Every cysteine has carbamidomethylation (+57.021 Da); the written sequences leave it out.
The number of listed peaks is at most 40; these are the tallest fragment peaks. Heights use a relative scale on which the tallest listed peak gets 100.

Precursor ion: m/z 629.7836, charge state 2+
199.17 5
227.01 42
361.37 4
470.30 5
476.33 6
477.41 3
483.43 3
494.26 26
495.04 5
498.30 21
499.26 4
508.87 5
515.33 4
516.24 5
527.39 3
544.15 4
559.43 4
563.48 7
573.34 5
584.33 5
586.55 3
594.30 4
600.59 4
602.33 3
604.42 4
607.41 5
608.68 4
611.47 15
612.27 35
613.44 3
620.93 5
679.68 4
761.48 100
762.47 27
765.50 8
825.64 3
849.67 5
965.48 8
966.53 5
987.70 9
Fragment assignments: 470.30 (a4) | 476.33 (y4) | 494.26 (y9^2) | 498.30 (b4) | 499.26 (b4 iso1) | 563.48 (y5) | 620.93 (p-H2O^2) | 761.48 (y7) | 762.47 (y7 iso1) | 765.50 (b7-H2O) | 965.48 (b9-H2O) | 987.70 (y9)
First choice: [Gln->pyro-Glu]-QCPEPTSTVEK
Conf.: 0.90
Competing matches: none in contention
Modifications: cyclisation to pyroglutamate on the N-terminus
Calculated mass: 1257.5547 Da
Error: -1.6 ppm
Intensity explained: 54%
Bond coverage: 4 of 10
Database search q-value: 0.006
Source protein: Probable helicase senataxin (Setx, A2AKX3)

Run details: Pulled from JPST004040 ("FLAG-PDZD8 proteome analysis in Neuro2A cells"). Sample: Mus musculus. Experimental condition: strain: Neuro2A; material: cells; extract: anti-FLAG immunoprecipitate, SDS-PAGE gel. Cleavage enzyme: trypsin. Spectra were acquired on LTQ Orbitrap. Low-resolution MS/MS; allow 0.5 m/z on fragment masses.